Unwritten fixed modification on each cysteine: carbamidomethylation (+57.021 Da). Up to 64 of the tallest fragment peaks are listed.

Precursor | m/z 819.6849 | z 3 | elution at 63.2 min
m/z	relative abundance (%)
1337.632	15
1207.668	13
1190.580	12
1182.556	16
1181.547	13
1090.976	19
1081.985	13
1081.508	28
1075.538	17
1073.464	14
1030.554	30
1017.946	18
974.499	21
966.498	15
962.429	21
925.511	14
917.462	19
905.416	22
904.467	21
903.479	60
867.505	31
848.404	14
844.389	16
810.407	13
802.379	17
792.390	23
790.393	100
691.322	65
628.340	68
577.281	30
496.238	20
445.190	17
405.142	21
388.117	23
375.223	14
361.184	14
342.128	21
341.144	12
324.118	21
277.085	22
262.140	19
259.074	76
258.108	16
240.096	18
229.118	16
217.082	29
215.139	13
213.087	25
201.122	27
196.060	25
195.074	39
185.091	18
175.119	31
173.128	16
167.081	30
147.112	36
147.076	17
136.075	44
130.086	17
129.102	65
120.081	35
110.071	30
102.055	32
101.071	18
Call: EM[Oxidation]EQNN[Deamidated]GHYFDTAIVNSDLDK
ID confidence: likely
Observed mass: 2456.033 Da
Labelled peaks: 790.393 = y7; 259.074 = b2-H2O; 691.322 = y6; 129.102 = y1-H2O; 903.479 = y8; 136.075 = immonium Y; 147.112 = y1; 120.081 = immonium F; 102.055 = a1; 110.071 = immonium H; 577.281 = y5; 217.082 = DT internal; 201.122 = DL-CO internal; 213.087 = b2-CH4SO; 388.117 = b3-H2O; 277.085 = b2; 905.416 = y16(2+); 342.128 = b3-CH4SO; 405.142 = M[Oxidation]EQ internal; 962.429 = y17(2+); 974.499 = y9; 262.140 = y2; 1090.976 = y19(2+); 240.096 = EQ-H2O internal; 101.071 = immonium Q; 1017.946 = y18-NH3(2+); 130.086 = y1-NH3; 229.118 = DL internal; 258.108 = EQ internal; 375.223 = y3; 1081.985 = y19-H2O(2+); 1190.580 = y11

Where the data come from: Sample organism: Homo sapiens. Sample conditions: material: cells; treatment: bait: FLAG-S-USP46; extract: tandem affinity purification (anti-FLAG then S-protein). Enzymatic digestion was performed using trypsin. MS/MS on Q Exactive, fragmentation by HCD.